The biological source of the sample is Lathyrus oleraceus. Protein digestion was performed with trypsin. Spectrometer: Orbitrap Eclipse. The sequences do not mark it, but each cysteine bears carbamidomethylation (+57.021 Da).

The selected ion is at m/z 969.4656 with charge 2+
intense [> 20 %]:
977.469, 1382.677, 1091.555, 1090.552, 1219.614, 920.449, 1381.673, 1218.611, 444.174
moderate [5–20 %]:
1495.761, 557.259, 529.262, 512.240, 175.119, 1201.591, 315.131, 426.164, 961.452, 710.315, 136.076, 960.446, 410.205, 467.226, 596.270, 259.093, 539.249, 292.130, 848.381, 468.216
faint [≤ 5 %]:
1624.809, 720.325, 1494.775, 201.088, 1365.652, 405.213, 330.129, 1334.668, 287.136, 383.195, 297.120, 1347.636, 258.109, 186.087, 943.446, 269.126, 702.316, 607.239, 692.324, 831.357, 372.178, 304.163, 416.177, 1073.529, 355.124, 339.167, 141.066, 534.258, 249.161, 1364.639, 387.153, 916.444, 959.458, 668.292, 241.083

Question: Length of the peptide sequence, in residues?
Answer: It contains 17 residues.

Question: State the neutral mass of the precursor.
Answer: First m/z − 1.00728, then × 2: 1936.917 Da.

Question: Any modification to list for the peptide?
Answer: The answer is no.

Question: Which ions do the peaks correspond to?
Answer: immonium Y (136.08) | y1+ (175.12) | b3+ (186.09) | internal AE (201.09) | internal EE-H2O (241.08) | internal GAE (258.11) | internal EE (259.09) | y2-NH3+ (287.14) | internal YQ (292.13) | b4-H2O+ (297.12) | y2+ (304.16) | b4+ (315.13) | internal AEE (330.13) | internal EEI (372.18) | internal GAEE (387.15) | internal IYQ (405.21) | a5+ (416.18) | b5-H2O+ (426.16) | b5+ (444.17) | y3+ (467.23) | a6+ (529.26) | internal EIYQ (534.26) | b6-H2O+ (539.25) | b6+ (557.26) | y4+ (596.27) | a7+ (692.32) | b7-H2O+ (702.32) | y5+ (710.32) | b7+ (720.33) | b8-NH3+ (831.36) | b8+ (848.38) | y7+ (920.45) | b9-H2O+ (943.45) | y8-H2O+ (959.46) | b9+ (961.45) | y8+ (977.47) | y9-NH3+ (1073.53) | y9+ (1090.55) | y9+ isotope (1091.56) | y10-NH3+ (1201.59) | y10+ (1218.61) | y11-NH3+ (1364.64) | y11+ (1381.67) | y12+ (1494.78)

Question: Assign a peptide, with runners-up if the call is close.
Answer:
  GGAEEIYQLGPLNEYER [confident]

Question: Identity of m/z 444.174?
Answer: You are looking at b5+ at m/z 444.174, which corresponds to the first 5 residues (GGAEE), charge 1+.

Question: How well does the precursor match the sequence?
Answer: The calculated value is m/z 969.4656, and the resulting error is 0.0 ppm.